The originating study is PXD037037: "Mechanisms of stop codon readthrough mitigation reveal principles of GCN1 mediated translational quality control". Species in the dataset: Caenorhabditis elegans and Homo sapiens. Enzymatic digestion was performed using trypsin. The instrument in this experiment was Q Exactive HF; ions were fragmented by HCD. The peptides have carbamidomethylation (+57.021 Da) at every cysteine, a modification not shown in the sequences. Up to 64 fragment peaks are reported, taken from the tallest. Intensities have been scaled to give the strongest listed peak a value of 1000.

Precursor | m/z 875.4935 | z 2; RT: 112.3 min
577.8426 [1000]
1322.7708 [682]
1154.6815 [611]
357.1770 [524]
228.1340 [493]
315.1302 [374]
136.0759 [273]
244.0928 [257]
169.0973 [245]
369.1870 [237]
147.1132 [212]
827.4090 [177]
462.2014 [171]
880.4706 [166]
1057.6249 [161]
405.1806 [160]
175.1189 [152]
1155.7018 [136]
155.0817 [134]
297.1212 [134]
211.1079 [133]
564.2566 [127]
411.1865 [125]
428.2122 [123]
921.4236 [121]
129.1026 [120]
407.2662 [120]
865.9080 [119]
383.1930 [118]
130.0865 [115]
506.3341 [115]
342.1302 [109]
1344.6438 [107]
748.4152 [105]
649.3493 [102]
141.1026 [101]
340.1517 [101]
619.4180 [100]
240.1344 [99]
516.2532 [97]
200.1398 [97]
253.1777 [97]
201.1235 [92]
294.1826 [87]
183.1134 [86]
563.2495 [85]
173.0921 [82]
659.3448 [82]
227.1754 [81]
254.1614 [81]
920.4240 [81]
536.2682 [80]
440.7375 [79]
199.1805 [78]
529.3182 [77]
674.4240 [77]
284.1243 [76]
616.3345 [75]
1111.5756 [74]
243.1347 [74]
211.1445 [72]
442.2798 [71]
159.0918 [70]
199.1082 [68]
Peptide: INEAPAPPVIVINSSTK
Conf.: 99%
Alternative assignments: -
Modified residues: none
Molecular formula: C78H132N20O25
Monoisotopic mass: 1748.9672 Da
Backbone bonds with an ion: 9 of 16
Assignments: 129.1026 y1-H2O, 130.0865 y1-NH3, 141.1026 internal AP-CO, 147.1132 y1, 169.0973 internal AP, 200.1398 a2, 211.1079 b2-NH3, 228.1340 b2, 240.1344 internal APA, 244.0928 internal NE, 294.1826 internal PPV, 297.1212 internal NEA-H2O, 315.1302 internal NEA, 340.1517 b3-NH3, 357.1770 b3, 407.2662 internal PPVI, 411.1865 b4-NH3, 428.2122 b4, 506.3341 internal PPVIV, 529.3182 y10^2+, 536.2682 y5, 577.8426 y11^2+, 619.4180 internal PPVIVI, 649.3493 y6, 748.4152 y7, 1057.6249 y10, 1154.6815 y11, 1322.7708 y13